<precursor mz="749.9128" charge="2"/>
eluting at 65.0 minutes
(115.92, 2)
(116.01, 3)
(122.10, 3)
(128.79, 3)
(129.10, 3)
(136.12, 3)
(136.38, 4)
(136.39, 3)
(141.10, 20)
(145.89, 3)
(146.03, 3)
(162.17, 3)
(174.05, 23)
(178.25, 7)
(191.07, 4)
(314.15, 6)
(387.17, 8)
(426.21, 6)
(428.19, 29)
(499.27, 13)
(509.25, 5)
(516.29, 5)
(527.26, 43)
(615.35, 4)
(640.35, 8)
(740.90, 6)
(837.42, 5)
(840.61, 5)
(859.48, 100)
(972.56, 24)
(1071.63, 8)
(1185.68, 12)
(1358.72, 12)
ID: [Formyl]-VWNVIPFVGAGVGR - unlikely
Assigned peaks: 516.29 y(6) | 615.35 y(7) | 859.48 y(9) | 972.56 y(10) | 1071.63 y(11) | 1185.68 y(12) | 314.15 b(2) | 428.19 b(3) | 527.26 b(4) | 640.35 b(5) | 499.27 y(6)-NH3 | 509.25 b(4)-H2O | 740.90 precursor-H2O 2+

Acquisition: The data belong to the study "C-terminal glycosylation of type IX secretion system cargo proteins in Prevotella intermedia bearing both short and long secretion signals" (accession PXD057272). Origin (species): Prevotella intermedia ATCC 25611 = DSM 20706. For digestion, trypsin was used. The instrument in this experiment was Orbitrap Fusion Lumos.